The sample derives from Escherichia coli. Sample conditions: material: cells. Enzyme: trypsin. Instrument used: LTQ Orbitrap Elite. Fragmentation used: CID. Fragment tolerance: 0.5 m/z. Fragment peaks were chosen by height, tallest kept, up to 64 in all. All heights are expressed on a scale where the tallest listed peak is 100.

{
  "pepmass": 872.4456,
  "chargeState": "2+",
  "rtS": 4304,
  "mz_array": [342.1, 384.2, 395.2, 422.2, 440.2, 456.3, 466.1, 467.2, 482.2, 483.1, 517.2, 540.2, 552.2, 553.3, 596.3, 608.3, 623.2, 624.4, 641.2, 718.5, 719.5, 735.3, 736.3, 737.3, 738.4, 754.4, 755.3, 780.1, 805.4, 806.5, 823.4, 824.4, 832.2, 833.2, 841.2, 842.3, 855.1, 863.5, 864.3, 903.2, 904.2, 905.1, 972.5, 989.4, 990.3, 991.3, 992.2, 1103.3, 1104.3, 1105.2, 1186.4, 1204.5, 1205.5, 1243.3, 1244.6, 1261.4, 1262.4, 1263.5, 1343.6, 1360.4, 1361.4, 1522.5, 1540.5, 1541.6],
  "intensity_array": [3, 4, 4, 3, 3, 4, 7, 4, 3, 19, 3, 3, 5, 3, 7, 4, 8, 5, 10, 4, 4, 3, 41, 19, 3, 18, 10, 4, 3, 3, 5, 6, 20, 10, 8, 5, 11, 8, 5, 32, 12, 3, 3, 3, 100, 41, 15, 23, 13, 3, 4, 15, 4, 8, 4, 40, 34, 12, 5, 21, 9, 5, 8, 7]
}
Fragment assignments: {"990.3": "y10+", "736.3": "b8-H2O+", "991.3": "y10+ iso1", "1261.4": "y13+", "1262.4": "y13+ iso1", "903.2": "y9+", "1103.3": "y11+", "1360.4": "y14+", "832.2": "y8+", "483.1": "b5+", "754.4": "b8+", "1204.5": "y12+", "1104.3": "y11+ iso1", "904.2": "y9+ iso1", "641.2": "b7+", "755.3": "b8+ iso1", "833.2": "y8+ iso1", "1361.4": "y14+ iso1", "863.5": "precursor-H2O++", "623.2": "b7-H2O+", "1540.5": "b16+", "841.2": "b9+", "1243.3": "y13-H2O+", "466.1": "b5-NH3+", "824.4": "b9-NH3+", "823.4": "b9-H2O+", "1522.5": "b16-H2O+", "552.2": "y11++", "842.3": "b9+ iso1", "1205.5": "y12+ iso1", "1186.4": "y12-H2O+", "780.1": "y16++", "540.2": "b6+", "735.3": "y7+"}
Peptide matches:
  AIAQVGTISAN(-nh3)SDETVGK, probability 70%
Measured neutral mass: 1742.877 Da